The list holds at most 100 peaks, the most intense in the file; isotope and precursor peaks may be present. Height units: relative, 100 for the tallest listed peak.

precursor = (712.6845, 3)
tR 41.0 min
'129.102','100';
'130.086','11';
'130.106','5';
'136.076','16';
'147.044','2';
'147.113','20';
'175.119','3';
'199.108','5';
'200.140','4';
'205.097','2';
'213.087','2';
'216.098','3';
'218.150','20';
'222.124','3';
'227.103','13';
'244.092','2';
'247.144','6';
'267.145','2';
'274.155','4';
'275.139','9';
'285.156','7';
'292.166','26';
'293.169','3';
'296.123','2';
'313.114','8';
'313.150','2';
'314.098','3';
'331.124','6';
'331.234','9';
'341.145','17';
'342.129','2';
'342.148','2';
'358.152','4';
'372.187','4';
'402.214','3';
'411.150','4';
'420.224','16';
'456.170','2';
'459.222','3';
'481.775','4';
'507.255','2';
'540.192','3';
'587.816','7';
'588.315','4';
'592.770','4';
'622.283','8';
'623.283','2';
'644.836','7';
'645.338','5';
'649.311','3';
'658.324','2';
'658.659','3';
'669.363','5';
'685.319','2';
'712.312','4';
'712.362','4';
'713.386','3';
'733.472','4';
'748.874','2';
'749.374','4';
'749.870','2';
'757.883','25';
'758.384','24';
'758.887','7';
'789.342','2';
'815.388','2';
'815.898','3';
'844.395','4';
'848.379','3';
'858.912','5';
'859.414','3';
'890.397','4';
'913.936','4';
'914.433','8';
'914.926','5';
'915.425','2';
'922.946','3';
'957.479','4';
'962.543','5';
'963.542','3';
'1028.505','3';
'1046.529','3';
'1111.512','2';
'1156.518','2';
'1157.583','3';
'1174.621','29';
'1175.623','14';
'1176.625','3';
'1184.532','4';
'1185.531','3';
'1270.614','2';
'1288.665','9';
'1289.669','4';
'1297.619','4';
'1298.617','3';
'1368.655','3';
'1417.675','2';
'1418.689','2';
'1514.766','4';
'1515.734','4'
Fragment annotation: 129.10 = y1-H2O, 1174.62 = y10, 292.17 = b2, 757.88 = y13²⁺, 758.38 = y13²⁺ 13C, 147.11 = y1, 218.15 = y2, 341.15 = internal PEN, 420.22 = b3, 136.08 = imm. Y, 1175.62 = y10 13C, 227.10 = internal PE, 130.09 = y1-NH3, 331.23 = y3, 275.14 = b2-NH3, 1288.67 = y11, 622.28 = b5, 313.11 = internal QSD-H2O, 914.43 = y16-NH3²⁺, 758.89 = y13²⁺ 13C2, 644.84 = y11²⁺, 587.82 = y10²⁺, 331.12 = internal QSD, 247.14 = internal FV, 199.11 = internal PE-CO, 962.54 = y8, 645.34 = y11²⁺ 13C, 130.11 = y1-H2O 13C, 858.91 = y15²⁺, 733.47 = y6, 1289.67 = y11 13C, 1514.77 = y13, 588.32 = y10²⁺ 13C, 274.16 = b2-H2O, 913.94 = y16-H2O²⁺, 200.14 = y2-H2O, 749.37 = y13-NH3²⁺, 481.78 = y8²⁺, 459.22 = internal KQSD, 922.95 = y16²⁺, 216.10 = internal QS, 963.54 = y8 13C, 859.41 = y15²⁺ 13C, 293.17 = b2 13C, 848.38 = b7, 658.66 = y17³⁺ 13C, 402.21 = b3-H2O, 1176.63 = y10 13C2, 749.87 = y13-NH3²⁺ 13C, 244.09 = internal EN, 456.17 = internal DPEN, 507.26 = b4, 658.32 = y17³⁺, 342.13 = internal DPE, 342.15 = internal PEN 13C, 623.28 = b5 13C, 213.09 = internal DP, 748.87 = y13-H2O²⁺
Hits: {"YKQSDPENPDNDRFVLAK": "99%"}
Modifications: none; Molecular formula: C93H142N26O32; Mass error: +1.6 ppm; Intensity explained: 80%; Bond coverage: 12 of 17; Taxon: Homo sapiens; Neutral mass: 2135.032 Da; Order taken from the database: P6-E7, P9-D10, N11-D12, R13-V15

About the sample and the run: Derived from Homo sapiens. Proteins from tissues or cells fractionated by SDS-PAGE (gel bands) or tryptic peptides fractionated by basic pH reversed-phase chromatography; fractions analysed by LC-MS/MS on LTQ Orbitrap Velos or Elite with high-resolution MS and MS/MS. Sample details: clinical group: histologically normal; time: adult; material: testis; extract: basic reversed-phase peptide fractionation; method: basic reversed-phase fractionation, LTQ Orbitrap Elite; fraction: 23. Peptides were produced with trypsin as the protease. The experiment used HCD for fragmentation.